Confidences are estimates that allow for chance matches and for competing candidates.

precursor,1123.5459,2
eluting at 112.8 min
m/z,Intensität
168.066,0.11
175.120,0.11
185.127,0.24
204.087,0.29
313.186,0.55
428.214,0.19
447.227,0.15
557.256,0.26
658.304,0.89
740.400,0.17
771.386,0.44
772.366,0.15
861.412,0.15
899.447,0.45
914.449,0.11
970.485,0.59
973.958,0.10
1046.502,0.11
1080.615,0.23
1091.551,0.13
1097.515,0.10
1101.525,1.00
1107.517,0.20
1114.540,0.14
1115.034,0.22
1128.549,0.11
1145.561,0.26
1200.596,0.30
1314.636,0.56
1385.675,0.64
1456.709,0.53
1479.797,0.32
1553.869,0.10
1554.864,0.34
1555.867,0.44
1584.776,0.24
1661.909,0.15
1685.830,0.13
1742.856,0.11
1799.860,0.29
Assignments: y1 +R[Label:13C(6)15N(4)] = 185.127; y2 +Q = 313.186; y3 +D = 428.214; y4 +E = 557.256; y5 +T = 658.304; y6 +I = 771.386; y7 +Q = 899.447; y8 +A = 970.485; y9 +M = 1101.525; y10 +V = 1200.596; y11 +N = 1314.636; y12 +A = 1385.675; y13 +A = 1456.709; y14 +Q = 1584.776; y15 +T = 1685.830; y17 +GG = 1799.860; y18^2 +M[Oxidation] = 973.958; b4 = 447.227; b9 = 861.412; b11 +AN = 1046.502; b12 +V = 1145.561; b8-18 = 772.366; b10-18 = 914.449; precursor-64^2 = 1091.551; precursor-18^2 = 1114.540; precursor-17^2 = 1115.034
Suggested sequence: ISVM[Oxidation]GGTQAANVMAQITEDQR[Label:13C(6)15N(4)] (prob. 99%)
Theoretical neutral mass: 2245.0706 Da; Explained intensity: 76%; Bonds covered: 17 of 20; Stretches of unproven order: I1-V3

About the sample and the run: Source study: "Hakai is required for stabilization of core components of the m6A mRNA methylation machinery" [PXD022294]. The material is from Drosophila melanogaster. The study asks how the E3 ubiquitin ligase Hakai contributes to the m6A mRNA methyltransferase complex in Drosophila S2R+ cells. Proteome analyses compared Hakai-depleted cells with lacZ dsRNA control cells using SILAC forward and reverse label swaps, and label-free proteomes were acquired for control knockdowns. The sample: strain: S2R+; material: cells; silac mix: Hakai knockdown (heavy) vs lacZ control knockdown (light), forward. The protease used was trypsin. Mass spectrometer: Q Exactive Plus. Fragmentation method: HCD.